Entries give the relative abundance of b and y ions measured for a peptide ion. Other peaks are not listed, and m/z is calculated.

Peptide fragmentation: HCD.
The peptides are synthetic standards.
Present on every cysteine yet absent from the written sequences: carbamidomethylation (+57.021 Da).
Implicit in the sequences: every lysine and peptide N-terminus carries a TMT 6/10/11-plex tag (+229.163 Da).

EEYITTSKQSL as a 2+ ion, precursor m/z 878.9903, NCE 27
* [359.213, 47%] b1
* [488.255, 73%] b2
* [651.319, 47%] b3
* [704.450, 13%] y4
* [705.898, 60%] b8++
* [764.403, 53%] b4
* [769.927, 100%] b9++
* [791.482, 27%] y5
* [813.443, 80%] b10++
* [865.450, 27%] b5
* [892.530, 27%] y6
* [966.498, 13%] b6
* [993.578, 53%] y7
* [1106.662, 20%] y8
* [1269.725, 27%] y9
* [1398.768, 20%] y10

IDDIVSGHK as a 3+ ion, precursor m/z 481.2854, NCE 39
* [257.171, 33%] y2++
* [285.682, 10%] y3++
* [329.198, 14%] y4++
* [343.254, 3%] b1
* [376.276, 45%] y1
* [378.732, 3%] y5++
* [435.274, 1%] y6++
* [458.281, 9%] b2
* [513.335, 12%] y2
* [570.356, 15%] y3
* [573.308, 100%] b3
* [657.388, 30%] y4
* [686.392, 39%] b4
* [756.457, 4%] y5
* [785.461, 7%] b5
* [872.493, 3%] b6
* [929.514, 4%] b7

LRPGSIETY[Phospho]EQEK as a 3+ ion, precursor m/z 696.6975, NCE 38
* [250.181, 17%] b2++
* [317.192, 3%] y3++
* [327.218, 7%] b4++
* [343.254, 24%] b1
* [370.734, 33%] b5++
* [376.276, 91%] y1
* [427.276, 28%] b6++
* [491.798, 100%] b7++
* [499.355, 26%] b2
* [505.318, 64%] y2
* [542.322, 33%] b8++
* [553.752, 4%] y6++
* [633.377, 53%] y3
* [663.836, 16%] b9++
* [728.358, 30%] b10++
* [740.462, 4%] b5
* [762.419, 33%] y4
* [792.387, 16%] b11++
* [853.546, 7%] b6
* [856.908, 13%] b12++
* [873.419, 3%] y12++
* [982.588, 11%] b7
* [1005.449, 12%] y5
* [1083.636, 3%] b8
* [1106.497, 21%] y6
* [1455.708, 3%] b10

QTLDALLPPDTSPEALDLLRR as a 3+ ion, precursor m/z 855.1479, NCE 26
* [175.119, 10%] y1
* [279.198, 57%] y4++
* [358.229, 8%] b1
* [428.772, 12%] y7++
* [459.276, 2%] b2
* [541.819, 10%] y9++
* [557.388, 7%] y4
* [572.361, 4%] b3
* [585.336, 3%] y10++
* [635.859, 100%] y11++
* [687.387, 31%] b4
* [758.425, 12%] b5
* [790.426, 76%] y14++
* [846.968, 11%] y15++
* [871.509, 30%] b6
* [939.028, 28%] y17++
* [984.593, 57%] b7
* [996.542, 5%] y18++
* [1053.084, 4%] y19++
* [1082.632, 3%] y9
* [1103.608, 8%] y20++
* [1293.725, 9%] b10

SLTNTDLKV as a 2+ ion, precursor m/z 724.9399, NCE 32
* [317.202, 39%] b1
* [430.286, 35%] b2
* [475.344, 25%] y2
* [531.334, 21%] b3
* [588.428, 100%] y3
* [645.377, 15%] b4
* [666.400, 83%] b8++
* [703.455, 30%] y4
* [746.425, 10%] b5
* [804.503, 11%] y5
* [861.452, 82%] b6
* [918.546, 13%] y6
* [974.536, 9%] b7
* [1019.593, 22%] y7
* [1132.677, 11%] y8

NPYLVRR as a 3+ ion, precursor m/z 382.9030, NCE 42
* [175.119, 41%] y1
* [344.213, 100%] b1
* [353.722, 2%] y5++
* [402.248, 8%] y6++
* [430.288, 4%] y3
* [441.266, 6%] b2
* [543.373, 3%] y4
* [604.329, 6%] b3
* [706.436, 2%] y5
* [717.413, 3%] b4

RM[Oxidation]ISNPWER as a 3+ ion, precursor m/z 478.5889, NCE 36
* [175.119, 96%] y1
* [193.639, 24%] b1++
* [267.157, 5%] b2++
* [294.150, 44%] y4++
* [304.162, 13%] y2
* [323.699, 1%] b3++
* [367.215, 2%] b4++
* [386.271, 4%] b1
* [424.237, 26%] b5++
* [472.763, 8%] b6++
* [490.241, 30%] y3
* [533.307, 2%] b2
* [565.803, 4%] b7++
* [587.294, 100%] y4
* [630.324, 4%] b8++
* [701.337, 23%] y5
* [733.423, 1%] b4
* [788.369, 18%] y6
* [847.466, 4%] b5
* [901.453, 15%] y7